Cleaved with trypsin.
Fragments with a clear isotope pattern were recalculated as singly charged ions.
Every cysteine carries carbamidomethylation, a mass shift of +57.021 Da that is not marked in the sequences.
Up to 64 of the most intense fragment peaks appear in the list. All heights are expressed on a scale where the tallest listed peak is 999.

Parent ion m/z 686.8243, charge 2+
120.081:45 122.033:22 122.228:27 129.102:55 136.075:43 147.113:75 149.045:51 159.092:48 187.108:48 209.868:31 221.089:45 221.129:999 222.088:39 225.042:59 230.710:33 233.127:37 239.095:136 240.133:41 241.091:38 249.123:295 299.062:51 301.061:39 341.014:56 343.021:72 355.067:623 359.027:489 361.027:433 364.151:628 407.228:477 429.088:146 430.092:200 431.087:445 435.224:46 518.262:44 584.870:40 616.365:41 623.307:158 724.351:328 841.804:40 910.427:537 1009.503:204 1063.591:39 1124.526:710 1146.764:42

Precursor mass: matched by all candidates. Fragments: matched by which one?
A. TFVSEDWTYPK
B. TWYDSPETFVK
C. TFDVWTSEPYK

The answer is C, TFDVWTSEPYK. Matched b and y ions by option: 5 for A, 1 for B and 9 for C.

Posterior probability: 99%
Peak labels:
120.08  imm(F)
129.10  y1-H2O
136.08  imm(Y)
147.11  y1
159.09  imm(W)
221.13  a2
249.12  b2
364.15  b3
407.23  y3
518.26  y4-H2O
623.31  y5
724.35  y6
910.43  y7
1009.50  y8
1124.53  y9